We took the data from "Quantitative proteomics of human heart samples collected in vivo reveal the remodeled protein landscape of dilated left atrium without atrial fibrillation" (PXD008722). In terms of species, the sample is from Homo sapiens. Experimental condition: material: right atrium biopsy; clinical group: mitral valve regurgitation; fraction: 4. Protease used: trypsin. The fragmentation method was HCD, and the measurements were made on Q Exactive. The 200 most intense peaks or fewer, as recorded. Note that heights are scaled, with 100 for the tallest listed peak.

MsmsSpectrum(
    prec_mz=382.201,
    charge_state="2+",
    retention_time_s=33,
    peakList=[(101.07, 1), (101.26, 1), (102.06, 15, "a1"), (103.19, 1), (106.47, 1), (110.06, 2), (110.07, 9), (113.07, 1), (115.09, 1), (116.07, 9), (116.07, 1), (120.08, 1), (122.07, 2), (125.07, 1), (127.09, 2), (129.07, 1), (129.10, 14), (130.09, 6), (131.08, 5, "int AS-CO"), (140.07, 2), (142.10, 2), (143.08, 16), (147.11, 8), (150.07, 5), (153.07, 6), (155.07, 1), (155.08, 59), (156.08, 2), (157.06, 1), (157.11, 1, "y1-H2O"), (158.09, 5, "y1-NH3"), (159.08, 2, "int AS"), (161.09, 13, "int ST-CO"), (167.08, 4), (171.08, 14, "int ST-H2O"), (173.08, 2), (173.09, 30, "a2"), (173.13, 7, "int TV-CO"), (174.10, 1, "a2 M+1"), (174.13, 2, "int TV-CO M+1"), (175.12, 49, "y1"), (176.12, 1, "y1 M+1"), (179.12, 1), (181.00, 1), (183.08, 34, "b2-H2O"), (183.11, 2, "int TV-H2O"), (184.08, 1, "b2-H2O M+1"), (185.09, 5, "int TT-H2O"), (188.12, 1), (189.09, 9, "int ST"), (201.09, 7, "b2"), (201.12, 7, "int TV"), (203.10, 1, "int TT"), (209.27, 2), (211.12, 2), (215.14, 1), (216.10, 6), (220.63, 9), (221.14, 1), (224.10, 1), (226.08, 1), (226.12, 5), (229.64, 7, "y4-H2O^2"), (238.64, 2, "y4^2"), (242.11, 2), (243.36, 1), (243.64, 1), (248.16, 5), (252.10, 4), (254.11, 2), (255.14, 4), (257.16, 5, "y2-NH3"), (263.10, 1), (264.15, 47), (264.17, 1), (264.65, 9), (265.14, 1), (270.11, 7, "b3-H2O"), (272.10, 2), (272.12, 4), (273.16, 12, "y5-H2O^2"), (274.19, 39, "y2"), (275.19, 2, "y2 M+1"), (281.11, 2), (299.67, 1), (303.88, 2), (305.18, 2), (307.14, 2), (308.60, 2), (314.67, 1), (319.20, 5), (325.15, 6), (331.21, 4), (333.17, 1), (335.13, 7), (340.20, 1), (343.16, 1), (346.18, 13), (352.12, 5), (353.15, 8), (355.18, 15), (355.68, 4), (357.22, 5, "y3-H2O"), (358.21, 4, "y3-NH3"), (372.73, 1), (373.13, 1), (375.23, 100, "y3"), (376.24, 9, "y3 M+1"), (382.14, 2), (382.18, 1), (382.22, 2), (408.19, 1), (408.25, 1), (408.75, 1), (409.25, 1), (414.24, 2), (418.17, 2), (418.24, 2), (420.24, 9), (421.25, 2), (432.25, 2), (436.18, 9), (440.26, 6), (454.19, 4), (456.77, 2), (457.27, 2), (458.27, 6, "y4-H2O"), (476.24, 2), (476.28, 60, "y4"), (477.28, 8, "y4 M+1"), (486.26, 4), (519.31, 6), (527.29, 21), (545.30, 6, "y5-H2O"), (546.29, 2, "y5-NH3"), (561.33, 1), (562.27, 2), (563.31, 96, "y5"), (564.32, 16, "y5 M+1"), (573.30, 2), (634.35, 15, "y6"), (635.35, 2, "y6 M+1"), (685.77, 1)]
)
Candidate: EASTTVR
ID confidence: 0.99
Theoretical neutral mass: 762.3872 Da
Intensity explained: 58%
Cleavages seen: 6 of 6
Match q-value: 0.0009
Precursor neutral mass: 762.387 Da
Residues the ladder does not order: none